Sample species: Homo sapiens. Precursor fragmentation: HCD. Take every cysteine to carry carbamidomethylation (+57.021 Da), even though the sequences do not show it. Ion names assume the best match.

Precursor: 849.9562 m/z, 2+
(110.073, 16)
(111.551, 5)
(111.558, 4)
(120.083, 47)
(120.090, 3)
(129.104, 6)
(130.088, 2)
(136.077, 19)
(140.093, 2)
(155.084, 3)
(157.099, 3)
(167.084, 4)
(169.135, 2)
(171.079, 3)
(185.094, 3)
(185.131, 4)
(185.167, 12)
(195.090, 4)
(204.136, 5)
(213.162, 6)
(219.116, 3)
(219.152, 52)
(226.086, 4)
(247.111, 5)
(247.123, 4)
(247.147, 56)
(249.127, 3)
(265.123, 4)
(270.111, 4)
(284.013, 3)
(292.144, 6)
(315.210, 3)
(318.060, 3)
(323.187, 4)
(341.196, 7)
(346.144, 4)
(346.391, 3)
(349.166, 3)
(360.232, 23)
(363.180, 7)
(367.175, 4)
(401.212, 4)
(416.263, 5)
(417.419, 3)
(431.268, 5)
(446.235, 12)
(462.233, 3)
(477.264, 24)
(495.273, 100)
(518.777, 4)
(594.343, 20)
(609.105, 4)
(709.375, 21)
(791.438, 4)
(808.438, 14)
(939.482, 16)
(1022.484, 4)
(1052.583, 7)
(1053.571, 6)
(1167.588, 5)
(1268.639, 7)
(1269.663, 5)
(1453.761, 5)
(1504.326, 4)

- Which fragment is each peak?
  y2 +GK 204.14; y3 +H 341.20; y5 +PG 495.27; y6 +V 594.34; y7 +D 709.38; y8 +V 808.44; y9 +M 939.48; y11 +DL 1167.59; y12 +T 1268.64; b2 +FV 247.15; b3 +L 360.23; b4 +A 431.27; y1-H2O 129.10; y1-NH3 130.09; y3-H2O 323.19; a2 219.15; internal-PG 155.08; internal-LA 185.13; internal-VL-CO 185.17; internal-GH 195.09; internal-VL 213.16; internal-PGH 292.14; internal-MVD 346.14; internal-PGHG 349.17; immonium H 110.07; immonium F 120.08

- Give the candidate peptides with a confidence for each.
  1. FVLATDLMVDVPGHGK 99%

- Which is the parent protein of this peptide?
  Trans-3-hydroxy-L-proline dehydratase (L3HYPDH, Q96EM0), residues 165 to 180.

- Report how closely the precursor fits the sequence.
  A theoretical m/z of 849.9478 puts the error at +9.9 ppm.